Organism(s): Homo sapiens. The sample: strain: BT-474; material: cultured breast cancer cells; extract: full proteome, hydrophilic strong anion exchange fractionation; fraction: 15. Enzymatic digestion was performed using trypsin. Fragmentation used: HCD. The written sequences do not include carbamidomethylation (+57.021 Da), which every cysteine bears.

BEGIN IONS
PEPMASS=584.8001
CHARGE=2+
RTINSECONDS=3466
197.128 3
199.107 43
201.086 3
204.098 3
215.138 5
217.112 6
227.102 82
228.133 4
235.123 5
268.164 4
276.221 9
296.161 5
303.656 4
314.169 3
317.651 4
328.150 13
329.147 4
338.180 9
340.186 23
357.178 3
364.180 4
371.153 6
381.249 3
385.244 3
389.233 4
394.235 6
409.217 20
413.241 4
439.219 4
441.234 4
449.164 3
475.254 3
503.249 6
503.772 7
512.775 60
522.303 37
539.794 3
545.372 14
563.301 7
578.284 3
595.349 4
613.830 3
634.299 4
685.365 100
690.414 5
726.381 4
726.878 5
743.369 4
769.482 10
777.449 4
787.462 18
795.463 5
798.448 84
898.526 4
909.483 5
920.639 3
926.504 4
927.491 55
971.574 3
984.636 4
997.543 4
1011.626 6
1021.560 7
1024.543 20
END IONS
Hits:
  (carb)-TPEIYLAYR | confident, 99%
PTMs: carbamylation on the N-terminus
Chemical formula: C54H81N13O16
Error: -5.8 ppm
Share of listed intensity explained: 69%
Backbone bonds with an ion: 7 of 8
Observed mass: 1167.586 Da
Residues whose order the peaks leave open: Y8-R9
What each peak is: 338.18 [y2], 409.22 [y3], 522.30 [y4], 685.37 [y5], 798.45 [y6], 927.49 [y7], 1024.54 [y8], 512.78 [y8++], 371.15 [b3], 909.48 [y7-H2O], 503.77 [y8-H2O++], 199.11 [PE-CO internal], 227.10 [PE internal], 340.19 [PEI internal], 503.25 [PEIY internal]